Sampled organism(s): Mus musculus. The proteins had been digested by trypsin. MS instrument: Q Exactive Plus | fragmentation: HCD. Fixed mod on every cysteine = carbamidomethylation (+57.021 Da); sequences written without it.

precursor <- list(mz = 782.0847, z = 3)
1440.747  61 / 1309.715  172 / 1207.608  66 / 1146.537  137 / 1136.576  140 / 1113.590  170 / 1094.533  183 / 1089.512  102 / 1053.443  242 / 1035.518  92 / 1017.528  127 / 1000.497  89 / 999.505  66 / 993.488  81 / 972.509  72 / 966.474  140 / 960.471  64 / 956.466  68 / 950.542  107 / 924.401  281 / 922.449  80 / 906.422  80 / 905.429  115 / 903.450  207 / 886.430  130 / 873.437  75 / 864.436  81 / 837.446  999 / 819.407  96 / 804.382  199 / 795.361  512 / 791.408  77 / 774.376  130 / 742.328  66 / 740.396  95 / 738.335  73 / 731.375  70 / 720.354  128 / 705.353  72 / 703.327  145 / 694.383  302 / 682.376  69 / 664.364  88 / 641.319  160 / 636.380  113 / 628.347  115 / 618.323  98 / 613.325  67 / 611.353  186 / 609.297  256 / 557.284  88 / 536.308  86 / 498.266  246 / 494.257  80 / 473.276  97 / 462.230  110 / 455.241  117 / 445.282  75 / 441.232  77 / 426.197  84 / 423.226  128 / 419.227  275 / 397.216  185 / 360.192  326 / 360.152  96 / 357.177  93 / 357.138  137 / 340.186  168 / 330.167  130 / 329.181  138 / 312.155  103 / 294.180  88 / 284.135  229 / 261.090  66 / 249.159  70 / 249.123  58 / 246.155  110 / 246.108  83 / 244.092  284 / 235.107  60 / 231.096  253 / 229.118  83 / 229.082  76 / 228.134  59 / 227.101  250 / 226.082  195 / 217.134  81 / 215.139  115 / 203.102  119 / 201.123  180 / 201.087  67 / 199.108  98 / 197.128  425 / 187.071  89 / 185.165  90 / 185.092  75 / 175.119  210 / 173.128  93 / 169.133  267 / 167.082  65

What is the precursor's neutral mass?
2343.232 Da; that is (m/z − 1.00728) times 3.

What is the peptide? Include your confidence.
1. TEVLNYTTIPVYLPEITIGAH [0.99]

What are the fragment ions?
203.102 is a2, 231.096 is b2, 284.135 is y3, 312.155 is b3-H2O, 330.167 is b3, 340.186 is internal LPE, 360.192 is internal PVY, 397.216 is y4, 419.227 is y8^2+, 441.232 is internal PEIT, 473.276 is internal IPVY, 498.266 is y5, 557.284 is b5, 611.353 is y6, 703.327 is b6-NH3, 720.354 is b6, 740.396 is y7, 804.382 is b7-NH3, 837.446 is y8, 905.429 is b8-NH3, 922.449 is b8, 950.542 is y9, 1017.528 is b9-H2O, 1035.518 is b9, 1113.590 is y10, 1309.715 is y12

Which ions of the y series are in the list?
y3, y4, y5, y6, y7, y8, y9, y10 and y12.